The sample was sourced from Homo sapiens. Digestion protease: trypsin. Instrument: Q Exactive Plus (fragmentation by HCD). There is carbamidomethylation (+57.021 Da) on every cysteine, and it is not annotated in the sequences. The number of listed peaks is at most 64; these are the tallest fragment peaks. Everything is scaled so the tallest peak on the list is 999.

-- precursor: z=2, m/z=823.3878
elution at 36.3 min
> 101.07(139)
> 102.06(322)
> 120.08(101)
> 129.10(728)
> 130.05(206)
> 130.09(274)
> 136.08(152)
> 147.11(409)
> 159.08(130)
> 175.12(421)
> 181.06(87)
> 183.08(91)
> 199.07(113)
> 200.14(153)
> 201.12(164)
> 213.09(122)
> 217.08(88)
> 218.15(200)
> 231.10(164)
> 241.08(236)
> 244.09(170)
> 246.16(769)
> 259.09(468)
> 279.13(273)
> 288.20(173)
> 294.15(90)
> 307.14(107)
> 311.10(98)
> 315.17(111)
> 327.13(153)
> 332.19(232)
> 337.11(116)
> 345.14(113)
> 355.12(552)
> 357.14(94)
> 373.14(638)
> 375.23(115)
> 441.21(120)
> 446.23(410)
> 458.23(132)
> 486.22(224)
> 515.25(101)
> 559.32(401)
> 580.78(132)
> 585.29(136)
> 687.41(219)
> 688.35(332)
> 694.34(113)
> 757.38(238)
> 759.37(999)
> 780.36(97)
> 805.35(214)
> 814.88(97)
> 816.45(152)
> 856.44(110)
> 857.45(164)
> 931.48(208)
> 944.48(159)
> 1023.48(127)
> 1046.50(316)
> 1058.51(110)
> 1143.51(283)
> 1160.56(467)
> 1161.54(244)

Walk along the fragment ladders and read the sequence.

The uncharged mass of the precursor at m/z 823.3878 (2+) is 1644.761 Da.

y series, C-terminal end first, starting from the mass of water plus a proton (19.018):
y1 147.11: +128.09 = K
y2 218.15: +71.04 = A
y3 332.19: +114.04 = N
y4 446.23: +114.04 = N
y5 559.32: +113.09 = L/I
y6 687.41: +128.09 = K
y7 816.45: +129.04 = E
y8 931.48: +115.03 = D
y9 1046.50: +115.02 = D
y10 1160.56: +114.06 = N
Beyond the last y ion, up to the whole peptide (MH+): 485.21 = residues not identified by this step

b ions in order from the N-terminus, measured from a proton (1.007):
b1 130.05: +129.04 = tentatively E
b2 259.09: +129.04 = E
b3 373.14: +114.05 = N
b4 486.22: +113.08 = L/I

Together the steps give [129.04]ENLNDDEKLNNAK, with each open stretch written as its mass. Any L could be I.

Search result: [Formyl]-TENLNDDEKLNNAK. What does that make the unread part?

[Formyl]-T weighs 129.043, for the gap of 129.04.
Calculated mass 1644.759 Da; observed 1644.761 Da.

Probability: 90%
Peak identities: 129.10 is y(1)-18; 373.14 is b(3); 355.12 is b(3)-18; 259.09 is b(2); 1160.56 is y(10); 446.23 is y(4); 147.11 is y(1); 559.32 is y(5); 102.06 is a(1); 1046.50 is y(9); 1143.51 is y(10)-17; 130.09 is y(1)-17; 241.08 is b(2)-18; 332.19 is y(3); 486.22 is b(4); 687.41 is y(6); 931.48 is y(8); 130.05 is b(1); 218.15 is y(2); 244.09 is EN internal; 231.10 is a(2); 201.12 is y(2)-17; 200.14 is y(2)-18; 816.45 is y(7); 580.78 is y(10)^2; 694.34 is y(12)^2; 345.14 is a(3); 315.17 is y(3)-17; 814.88 is p-17^2